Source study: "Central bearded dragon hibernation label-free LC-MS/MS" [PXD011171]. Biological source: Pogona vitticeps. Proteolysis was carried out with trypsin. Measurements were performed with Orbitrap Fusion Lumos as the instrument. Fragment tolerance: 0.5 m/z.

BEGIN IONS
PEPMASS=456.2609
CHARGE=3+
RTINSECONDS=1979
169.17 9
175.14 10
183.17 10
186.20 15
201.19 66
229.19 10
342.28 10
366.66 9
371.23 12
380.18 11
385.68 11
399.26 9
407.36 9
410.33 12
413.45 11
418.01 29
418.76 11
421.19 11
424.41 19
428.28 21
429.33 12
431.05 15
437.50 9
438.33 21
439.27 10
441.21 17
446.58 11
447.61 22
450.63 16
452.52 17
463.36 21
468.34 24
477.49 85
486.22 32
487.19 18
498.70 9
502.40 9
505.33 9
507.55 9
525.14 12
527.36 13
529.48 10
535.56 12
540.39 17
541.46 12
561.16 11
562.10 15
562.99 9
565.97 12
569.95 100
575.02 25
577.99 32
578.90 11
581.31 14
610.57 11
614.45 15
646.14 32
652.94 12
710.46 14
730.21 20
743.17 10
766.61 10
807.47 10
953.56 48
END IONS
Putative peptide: DIGKPLEKGPKGQ, probability 0.99
PTMs: none
Molecular formula: C60H103N17O19
Precursor error: -0.5 ppm
Share of listed intensity explained: 34%
Bonds covered: 4 of 12
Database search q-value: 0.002
Protein: Endothelial differentiation-related factor 1 (EDF1, A0A6J0UY48)
Protein positions: 136-148
Order taken from the database: D1-I2, G3-K4, P5-E7, G9-Q13
Peaks accounted for: 569.95 y11++ | 477.49 y9++ | 201.19 a2 | 953.56 y9 | 486.22 y5 | 468.34 y5-H2O or y9-H2O++ | 441.21 b8++ | 614.45 y6 | 229.19 b2